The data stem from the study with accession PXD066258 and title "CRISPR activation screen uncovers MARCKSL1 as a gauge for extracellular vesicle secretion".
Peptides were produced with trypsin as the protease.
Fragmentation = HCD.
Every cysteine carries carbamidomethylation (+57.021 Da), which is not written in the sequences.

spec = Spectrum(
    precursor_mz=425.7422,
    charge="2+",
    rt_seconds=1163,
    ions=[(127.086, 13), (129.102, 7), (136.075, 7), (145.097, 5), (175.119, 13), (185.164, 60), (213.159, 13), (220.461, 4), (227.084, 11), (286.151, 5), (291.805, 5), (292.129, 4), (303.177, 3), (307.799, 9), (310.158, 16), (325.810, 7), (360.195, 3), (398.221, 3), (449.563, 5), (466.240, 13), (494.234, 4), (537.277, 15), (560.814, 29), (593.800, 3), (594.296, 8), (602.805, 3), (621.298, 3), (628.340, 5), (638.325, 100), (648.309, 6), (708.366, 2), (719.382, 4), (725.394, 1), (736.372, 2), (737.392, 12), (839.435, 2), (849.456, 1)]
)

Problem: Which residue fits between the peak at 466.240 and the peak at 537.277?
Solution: Spacing 71.037 -> alanine (A), residue mass 71.037.

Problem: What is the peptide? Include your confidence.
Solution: LVTAYQR [firm]

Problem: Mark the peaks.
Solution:
y(1): 175.119
y(2): 303.177
y(3): 466.240
y(4): 537.277
y(5): 638.325
y(6): 737.392
b(2): 213.159
y(2)-NH3: 286.151
y(5)-NH3: 621.298
y(6)-H2O: 719.382
y(6)-H2O++: 360.195
a(2): 185.164
int YQ: 292.129
immonium Y: 136.075

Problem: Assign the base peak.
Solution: The peak at m/z 638.325 belongs to y(5), i.e. the last 5 residues (TAYQR), charge 1+.

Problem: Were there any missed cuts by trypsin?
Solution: None.

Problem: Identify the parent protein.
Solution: Chromodomain-helicase-DNA-binding protein 8 (CHD8, Q9HCK8), residues 1752 to 1758.